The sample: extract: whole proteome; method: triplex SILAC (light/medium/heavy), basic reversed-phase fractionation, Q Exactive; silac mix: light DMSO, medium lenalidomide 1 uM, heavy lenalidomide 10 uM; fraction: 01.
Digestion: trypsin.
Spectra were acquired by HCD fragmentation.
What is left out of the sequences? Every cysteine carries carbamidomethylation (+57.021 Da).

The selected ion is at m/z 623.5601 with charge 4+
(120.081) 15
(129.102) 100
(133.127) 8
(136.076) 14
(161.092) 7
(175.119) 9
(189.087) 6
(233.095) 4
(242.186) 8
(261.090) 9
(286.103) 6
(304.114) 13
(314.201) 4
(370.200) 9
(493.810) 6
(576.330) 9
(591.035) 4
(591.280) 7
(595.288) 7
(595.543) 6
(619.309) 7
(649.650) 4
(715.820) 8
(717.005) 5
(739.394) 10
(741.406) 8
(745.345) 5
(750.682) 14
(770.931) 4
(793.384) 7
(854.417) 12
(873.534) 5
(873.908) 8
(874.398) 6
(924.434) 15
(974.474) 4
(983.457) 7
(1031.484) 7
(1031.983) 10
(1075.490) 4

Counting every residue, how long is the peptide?
The peptide is 21 residues long.

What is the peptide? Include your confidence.
IKTSDVTSTKGNEFEDYCLKR, 0.99

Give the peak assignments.
y15++	924.434
imm(F)	120.081
y19+++	750.682
imm(Y)	136.076
internal-TSD	304.114
y6+	854.417
y5+	739.394
y17++ iso1	1031.983
y4+	576.330
y5++	370.200
y1+	175.119
b2+	242.186
y14++	873.908
y11++	715.820
y7+	983.457
y20+++	793.384
precursor-NH3++++	619.309
y20++++	595.288
internal-TS-CO	161.092
y17++	1031.484
y20++++ iso1	595.543
internal-TS	189.087
internal-TSD-H2O	286.103
y18+++	717.005
y16+++	649.650